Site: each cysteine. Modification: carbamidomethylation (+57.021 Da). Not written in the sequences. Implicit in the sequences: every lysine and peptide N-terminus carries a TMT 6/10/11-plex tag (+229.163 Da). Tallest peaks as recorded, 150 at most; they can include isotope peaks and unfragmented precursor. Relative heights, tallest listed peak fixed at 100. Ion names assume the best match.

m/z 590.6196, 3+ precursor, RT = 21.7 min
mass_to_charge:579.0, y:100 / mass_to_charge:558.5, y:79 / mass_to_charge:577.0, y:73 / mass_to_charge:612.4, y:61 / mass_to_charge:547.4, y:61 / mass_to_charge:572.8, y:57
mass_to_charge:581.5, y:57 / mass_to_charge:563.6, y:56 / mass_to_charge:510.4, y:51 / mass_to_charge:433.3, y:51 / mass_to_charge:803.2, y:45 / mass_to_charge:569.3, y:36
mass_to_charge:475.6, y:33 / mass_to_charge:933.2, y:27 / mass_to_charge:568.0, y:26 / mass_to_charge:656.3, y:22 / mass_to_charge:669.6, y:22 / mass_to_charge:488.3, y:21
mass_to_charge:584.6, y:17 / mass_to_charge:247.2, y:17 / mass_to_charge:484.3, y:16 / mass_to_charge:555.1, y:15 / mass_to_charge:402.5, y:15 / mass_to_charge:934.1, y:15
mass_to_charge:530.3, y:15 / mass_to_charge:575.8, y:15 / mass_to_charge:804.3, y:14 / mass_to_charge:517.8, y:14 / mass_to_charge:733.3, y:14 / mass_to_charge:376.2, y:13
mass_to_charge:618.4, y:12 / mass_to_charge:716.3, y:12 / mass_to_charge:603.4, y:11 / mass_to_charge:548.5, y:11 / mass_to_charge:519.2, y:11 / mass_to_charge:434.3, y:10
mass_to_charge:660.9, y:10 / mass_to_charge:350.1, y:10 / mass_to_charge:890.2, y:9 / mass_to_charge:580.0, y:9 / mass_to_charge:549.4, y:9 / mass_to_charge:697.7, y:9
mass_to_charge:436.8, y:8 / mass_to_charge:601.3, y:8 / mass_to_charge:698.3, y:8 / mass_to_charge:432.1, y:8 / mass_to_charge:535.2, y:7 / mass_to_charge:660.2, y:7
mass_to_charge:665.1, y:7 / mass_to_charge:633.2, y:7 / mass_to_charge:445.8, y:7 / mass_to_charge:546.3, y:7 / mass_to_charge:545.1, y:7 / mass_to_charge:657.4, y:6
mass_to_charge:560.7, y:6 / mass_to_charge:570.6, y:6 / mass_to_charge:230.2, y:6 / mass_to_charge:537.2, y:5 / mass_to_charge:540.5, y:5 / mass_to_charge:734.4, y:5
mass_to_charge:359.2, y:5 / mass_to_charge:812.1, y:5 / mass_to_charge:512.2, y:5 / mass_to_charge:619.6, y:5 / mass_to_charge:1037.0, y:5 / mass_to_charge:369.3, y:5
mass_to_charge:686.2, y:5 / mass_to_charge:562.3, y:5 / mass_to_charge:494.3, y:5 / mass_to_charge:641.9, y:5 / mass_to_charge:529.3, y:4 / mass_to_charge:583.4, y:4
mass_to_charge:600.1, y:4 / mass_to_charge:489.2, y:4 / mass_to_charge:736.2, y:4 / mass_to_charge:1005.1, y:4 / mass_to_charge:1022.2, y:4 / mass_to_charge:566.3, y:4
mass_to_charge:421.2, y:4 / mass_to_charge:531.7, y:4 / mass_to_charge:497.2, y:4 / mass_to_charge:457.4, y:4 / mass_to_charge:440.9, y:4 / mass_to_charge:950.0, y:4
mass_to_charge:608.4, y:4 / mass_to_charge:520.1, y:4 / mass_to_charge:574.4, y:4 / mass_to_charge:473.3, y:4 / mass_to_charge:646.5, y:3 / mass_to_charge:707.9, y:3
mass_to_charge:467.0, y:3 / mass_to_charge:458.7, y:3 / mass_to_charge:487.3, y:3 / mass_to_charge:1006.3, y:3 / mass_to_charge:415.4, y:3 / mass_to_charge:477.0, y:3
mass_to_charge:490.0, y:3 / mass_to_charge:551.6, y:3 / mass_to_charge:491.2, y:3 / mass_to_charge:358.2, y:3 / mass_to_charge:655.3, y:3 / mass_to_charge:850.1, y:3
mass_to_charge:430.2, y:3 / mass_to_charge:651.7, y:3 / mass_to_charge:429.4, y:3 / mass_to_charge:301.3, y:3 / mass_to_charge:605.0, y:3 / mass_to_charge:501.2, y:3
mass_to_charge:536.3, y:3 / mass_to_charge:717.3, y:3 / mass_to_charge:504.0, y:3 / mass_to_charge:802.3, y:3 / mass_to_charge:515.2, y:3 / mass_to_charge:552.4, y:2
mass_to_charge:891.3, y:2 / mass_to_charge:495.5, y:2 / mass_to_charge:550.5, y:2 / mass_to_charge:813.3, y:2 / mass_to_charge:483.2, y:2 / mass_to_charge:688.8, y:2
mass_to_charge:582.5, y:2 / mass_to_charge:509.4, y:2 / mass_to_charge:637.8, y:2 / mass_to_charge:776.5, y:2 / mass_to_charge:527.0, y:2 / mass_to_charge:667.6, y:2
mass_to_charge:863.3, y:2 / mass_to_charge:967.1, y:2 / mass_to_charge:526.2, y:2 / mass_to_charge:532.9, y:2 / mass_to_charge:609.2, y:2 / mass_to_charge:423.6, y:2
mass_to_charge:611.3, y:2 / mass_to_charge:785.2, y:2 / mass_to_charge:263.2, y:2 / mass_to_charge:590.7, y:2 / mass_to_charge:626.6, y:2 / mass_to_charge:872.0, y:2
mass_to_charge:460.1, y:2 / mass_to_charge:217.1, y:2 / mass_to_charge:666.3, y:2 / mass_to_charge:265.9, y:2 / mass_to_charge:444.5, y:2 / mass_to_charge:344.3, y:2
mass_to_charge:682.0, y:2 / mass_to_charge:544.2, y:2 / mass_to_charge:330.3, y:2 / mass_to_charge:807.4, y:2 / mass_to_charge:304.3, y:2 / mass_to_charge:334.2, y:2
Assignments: 376.2 = y1, 433.3 = y2, 434.3 = y2 isotope, 436.8 = b6-H2O 2+, 484.3 = y7 2+, 488.3 = b2, 489.2 = b2 isotope, 510.4 = b7-H2O 2+, 519.2 = b7 2+, 530.3 = y3-NH3, 547.4 = y3, 548.5 = y3 isotope, 568.0 = b8-H2O 2+, 577.0 = b8 2+, 603.4 = b9-H2O 2+, 612.4 = b9 2+, 618.4 = y4, 656.3 = b4, 657.4 = b4 isotope, 669.6 = b10 2+, 733.3 = y5, 734.4 = y5 isotope
Match: EEPAM(ox)SM(ox)DANGK
Match probability: 99%
Elemental formula: C66[13C]8H122N16[15N]2O27S2
Backbone bonds with an ion: 8 of 11
Protein: Coatomer subunit beta' (COPB2, P35606)
Location: 302-313
Taxon: Homo sapiens
Precursor neutral mass: 1768.837 Da

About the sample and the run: Taxonomy: Homo sapiens. The sample: run type: fraction series; material: hiPSC-derived pancreatic endocrine cells and adult pancreatic islets (mixed in TMT pool); extract: basic pH reversed-phase peptide fraction. The peptides result from digestion with trypsin. Note that the data were acquired on Orbitrap Fusion with CID fragmentation. Fragment masses are of low resolution, good to about 0.5 m/z.